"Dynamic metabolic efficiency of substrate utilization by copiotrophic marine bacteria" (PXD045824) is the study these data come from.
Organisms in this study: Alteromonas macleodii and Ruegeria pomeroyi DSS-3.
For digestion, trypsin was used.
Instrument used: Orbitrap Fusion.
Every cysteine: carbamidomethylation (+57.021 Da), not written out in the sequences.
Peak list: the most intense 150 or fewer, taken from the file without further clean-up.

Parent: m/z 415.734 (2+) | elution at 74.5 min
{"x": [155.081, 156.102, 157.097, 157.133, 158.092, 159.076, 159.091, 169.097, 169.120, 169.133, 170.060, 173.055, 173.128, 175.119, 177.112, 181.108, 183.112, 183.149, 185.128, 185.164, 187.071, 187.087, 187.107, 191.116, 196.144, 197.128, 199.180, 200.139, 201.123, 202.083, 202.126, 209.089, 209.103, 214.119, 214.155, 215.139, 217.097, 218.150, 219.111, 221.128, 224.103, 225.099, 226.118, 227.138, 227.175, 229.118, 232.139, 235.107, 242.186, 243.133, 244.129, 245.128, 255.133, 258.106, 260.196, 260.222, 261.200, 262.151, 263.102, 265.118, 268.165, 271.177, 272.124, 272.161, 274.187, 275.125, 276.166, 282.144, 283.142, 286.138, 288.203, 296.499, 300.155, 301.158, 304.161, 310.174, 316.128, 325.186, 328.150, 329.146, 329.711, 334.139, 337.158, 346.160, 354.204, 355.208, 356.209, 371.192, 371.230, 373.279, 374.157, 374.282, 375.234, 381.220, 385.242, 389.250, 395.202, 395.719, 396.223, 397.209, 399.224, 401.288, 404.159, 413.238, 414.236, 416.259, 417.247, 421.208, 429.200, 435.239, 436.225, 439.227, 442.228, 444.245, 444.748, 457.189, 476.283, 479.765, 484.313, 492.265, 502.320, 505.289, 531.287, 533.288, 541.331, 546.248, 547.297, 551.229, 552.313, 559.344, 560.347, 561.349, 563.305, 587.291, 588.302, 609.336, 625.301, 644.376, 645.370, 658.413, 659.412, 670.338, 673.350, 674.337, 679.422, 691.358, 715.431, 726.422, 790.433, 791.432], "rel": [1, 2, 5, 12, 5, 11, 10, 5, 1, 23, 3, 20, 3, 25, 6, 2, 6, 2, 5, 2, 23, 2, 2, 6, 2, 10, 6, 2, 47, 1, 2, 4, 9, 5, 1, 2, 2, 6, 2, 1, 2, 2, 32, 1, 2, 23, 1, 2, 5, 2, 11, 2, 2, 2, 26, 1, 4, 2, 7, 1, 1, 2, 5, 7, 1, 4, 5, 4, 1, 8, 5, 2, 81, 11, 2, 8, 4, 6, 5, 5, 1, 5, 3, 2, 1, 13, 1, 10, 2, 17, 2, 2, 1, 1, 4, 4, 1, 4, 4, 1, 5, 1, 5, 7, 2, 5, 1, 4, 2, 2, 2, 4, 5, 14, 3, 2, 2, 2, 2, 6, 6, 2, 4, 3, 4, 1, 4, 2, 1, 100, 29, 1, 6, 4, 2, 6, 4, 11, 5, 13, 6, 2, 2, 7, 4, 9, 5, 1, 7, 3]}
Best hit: DGVGELLK [0.99]
Modifications: none
Intensity explained: 29%
Taxon: Ruegeria pomeroyi
Precursor neutral mass: 829.453 Da
Order taken from the database: L7-K8
Interpreted peaks: 173.055 is b2, 214.119 is int GVG, 242.186 is y2-H2O, 244.129 is a3, 260.196 is y2, 261.200 is y2 isotope, 272.124 is b3, 286.138 is int VGE, 329.146 is b4, 329.711 is y6^2+, 373.279 is y3, 374.282 is y3 isotope, 399.224 is int VGEL, 413.238 is int GELL, 484.313 is y4-H2O, 502.320 is y4, 541.331 is y5-H2O, 559.344 is y5, 560.347 is y5 isotope, 561.349 is y5 2nd isotope, 658.413 is y6, 659.412 is y6 isotope, 715.431 is y7
Probably co-isolated: DLAAAFDAPVQAHHAK, 4+, precursor 416.21. Ions: 218.150 is y2, 229.118 is b2, 300.155 is b3, 355.208 is y3, 371.192 is b4, 442.228 is b5, 492.265 is y4, 563.305 is y5, 691.358 is y6, 790.433 is y7